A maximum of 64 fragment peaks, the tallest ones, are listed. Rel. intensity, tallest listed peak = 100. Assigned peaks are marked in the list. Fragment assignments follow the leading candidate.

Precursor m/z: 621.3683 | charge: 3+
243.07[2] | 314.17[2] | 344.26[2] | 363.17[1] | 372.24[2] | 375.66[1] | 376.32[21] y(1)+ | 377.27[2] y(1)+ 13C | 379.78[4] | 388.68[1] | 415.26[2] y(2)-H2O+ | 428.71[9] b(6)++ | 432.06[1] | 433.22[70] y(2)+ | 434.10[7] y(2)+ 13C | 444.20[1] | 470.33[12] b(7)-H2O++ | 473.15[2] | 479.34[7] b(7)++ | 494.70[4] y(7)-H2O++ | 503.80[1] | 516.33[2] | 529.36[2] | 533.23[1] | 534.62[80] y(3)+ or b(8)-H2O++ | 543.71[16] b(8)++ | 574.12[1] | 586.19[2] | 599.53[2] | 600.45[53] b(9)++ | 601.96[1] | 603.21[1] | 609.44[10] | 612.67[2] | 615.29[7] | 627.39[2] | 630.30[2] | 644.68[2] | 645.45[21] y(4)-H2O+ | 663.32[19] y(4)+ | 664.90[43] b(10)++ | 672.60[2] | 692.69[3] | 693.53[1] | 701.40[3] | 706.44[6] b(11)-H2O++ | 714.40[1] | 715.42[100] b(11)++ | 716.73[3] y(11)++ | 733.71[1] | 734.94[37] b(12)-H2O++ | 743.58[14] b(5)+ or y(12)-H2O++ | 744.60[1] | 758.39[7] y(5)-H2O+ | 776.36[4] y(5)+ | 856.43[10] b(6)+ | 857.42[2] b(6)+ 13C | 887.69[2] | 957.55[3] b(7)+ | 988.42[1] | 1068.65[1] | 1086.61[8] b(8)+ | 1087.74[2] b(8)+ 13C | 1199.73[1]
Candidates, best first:
* [+229.1629]-EAVTIITELETGK[+229.1629] (prob. 0.99)
Elemental formula: C77[13C]8H146N16[15N]2O27 | Calculated monoisotopic mass: 1861.0814 Da | Bond coverage: 8 of 12 | Protein: Eukaryotic translation initiation factor 3 subunit B (PAPYR_5684, A0ABQ8UJ95) | Location: 253-265 | Organism: Paratrimastix pyriformis | Measured neutral mass: 1861.083 Da

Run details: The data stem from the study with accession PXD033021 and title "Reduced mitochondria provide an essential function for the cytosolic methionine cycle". In terms of species, the sample is from Paratrimastix pyriformis. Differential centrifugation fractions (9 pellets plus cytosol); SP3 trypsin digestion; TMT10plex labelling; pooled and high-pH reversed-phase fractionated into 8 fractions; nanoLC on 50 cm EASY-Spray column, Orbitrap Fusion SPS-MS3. Recorded for this sample: material: cells; tmt channels: differential centrifugation subcellular fractions (LOPIT). Protease: trypsin. Instrument = Orbitrap Fusion; fragmentation = CID. Fragment masses are of low resolution, good to about 0.5 m/z.